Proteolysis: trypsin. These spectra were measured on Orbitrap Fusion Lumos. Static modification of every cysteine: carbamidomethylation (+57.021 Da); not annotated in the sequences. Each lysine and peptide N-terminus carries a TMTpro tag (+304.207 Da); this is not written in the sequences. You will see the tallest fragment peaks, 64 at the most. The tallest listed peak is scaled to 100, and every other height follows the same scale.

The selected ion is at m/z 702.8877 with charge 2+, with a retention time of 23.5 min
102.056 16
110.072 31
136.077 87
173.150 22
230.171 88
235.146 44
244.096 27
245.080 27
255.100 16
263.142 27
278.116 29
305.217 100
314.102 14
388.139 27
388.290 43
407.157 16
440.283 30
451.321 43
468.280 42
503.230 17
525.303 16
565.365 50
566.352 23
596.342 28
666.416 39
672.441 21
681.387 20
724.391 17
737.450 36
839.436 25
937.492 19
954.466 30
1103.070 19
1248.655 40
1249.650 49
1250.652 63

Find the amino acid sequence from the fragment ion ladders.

Given a precursor m/z of 702.8877 and a charge of 2+, the neutral mass equals 1403.761 Da.

y series, reading in from the C-terminus, initial value water plus a proton (19.018):
y1 451.321: +432.303 = K(+304.21)
y2 566.352: +115.031 = D
y3 681.387: +115.035 = D
y 937.492: +256.105 = perhaps Q + Q
Spacing between the final y ion and MH+: 467.28 = Y with the terminal +304.21

b ions, from the N-terminus, starting at a proton (1.007):
b1 468.280: +467.273 = Y with the terminal +304.21
b2 525.303: +57.023 = G
b3 596.342: +71.039 = A
b4 724.391: +128.049 = Q
b5 839.436: +115.045 = D
b6 954.466: +115.030 = D
Subtracting water and the last b ion from MH+: 432.29 = K(+304.21)

Peptide matched to the spectrum: YGAQDDK, computed mass 1403.754 Da.

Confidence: 99%
Peak annotations: 136.077: imm Y, 305.217: intact tag, 440.283: a1, 451.321: y1, 468.280: b1, 525.303: b2, 566.352: y2, 596.342: b3, 681.387: y3, 724.391: b4, 839.436: b5, 937.492: y6, 954.466: b6